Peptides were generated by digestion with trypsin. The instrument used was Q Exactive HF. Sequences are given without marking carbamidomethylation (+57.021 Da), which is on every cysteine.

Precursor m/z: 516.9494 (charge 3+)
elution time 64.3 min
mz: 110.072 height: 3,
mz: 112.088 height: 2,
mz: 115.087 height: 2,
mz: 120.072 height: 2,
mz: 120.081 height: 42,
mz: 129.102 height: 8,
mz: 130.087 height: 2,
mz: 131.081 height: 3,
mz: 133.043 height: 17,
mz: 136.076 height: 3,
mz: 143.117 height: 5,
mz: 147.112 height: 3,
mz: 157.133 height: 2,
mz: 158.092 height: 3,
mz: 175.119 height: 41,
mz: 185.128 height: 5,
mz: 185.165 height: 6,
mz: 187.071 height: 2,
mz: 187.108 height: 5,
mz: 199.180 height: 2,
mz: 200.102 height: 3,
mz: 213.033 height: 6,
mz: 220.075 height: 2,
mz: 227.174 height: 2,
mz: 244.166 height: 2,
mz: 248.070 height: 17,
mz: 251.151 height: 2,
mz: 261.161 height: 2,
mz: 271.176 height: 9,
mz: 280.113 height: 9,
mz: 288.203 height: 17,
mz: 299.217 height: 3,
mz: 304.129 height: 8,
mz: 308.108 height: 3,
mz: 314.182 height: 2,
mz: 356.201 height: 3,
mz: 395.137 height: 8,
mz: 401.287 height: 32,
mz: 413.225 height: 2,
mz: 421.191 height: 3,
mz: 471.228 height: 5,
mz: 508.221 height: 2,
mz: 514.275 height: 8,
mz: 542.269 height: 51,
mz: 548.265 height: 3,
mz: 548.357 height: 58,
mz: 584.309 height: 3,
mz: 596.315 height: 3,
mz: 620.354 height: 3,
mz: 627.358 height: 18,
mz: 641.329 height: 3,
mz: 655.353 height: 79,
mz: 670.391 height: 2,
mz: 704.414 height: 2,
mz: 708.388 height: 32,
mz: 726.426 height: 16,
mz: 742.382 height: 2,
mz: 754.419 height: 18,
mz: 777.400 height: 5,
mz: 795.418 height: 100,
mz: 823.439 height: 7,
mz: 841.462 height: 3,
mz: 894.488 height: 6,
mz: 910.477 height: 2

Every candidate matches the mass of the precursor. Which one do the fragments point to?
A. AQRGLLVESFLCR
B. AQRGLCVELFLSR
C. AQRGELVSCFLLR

Option C, AQRGELVSCFLLR. For the b and y ions, the match counts are 4 for A, 5 for B and 13 for C.

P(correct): 0.99
Ions assigned: imm R-NH3 (112.088); imm F (120.081); imm C(cam) (133.043); y1-NH3+ (158.092); y1+ (175.119); GE internal (187.071); VS internal (187.108); LL-CO internal (199.180); b2+ (200.102); SC-CO internal (220.075); LL internal (227.174); SC internal (248.070); FL internal (261.161); y2-NH3+ (271.176); CF-CO internal (280.113); y2+ (288.203); CF internal (308.108); b3+ (356.201); SCF internal (395.137); y3+ (401.287); b4+ (413.225); CFL internal (421.191); QRGE internal (471.228); SCFL internal (508.221); a5+ (514.275); b5+ (542.269); y4+ (548.357); a6+ (627.358); b6+ (655.353); y5+ (708.388); a7+ (726.426); b7+ (754.419); y6+ (795.418); b8-H2O+ (823.439); y7+ (894.488)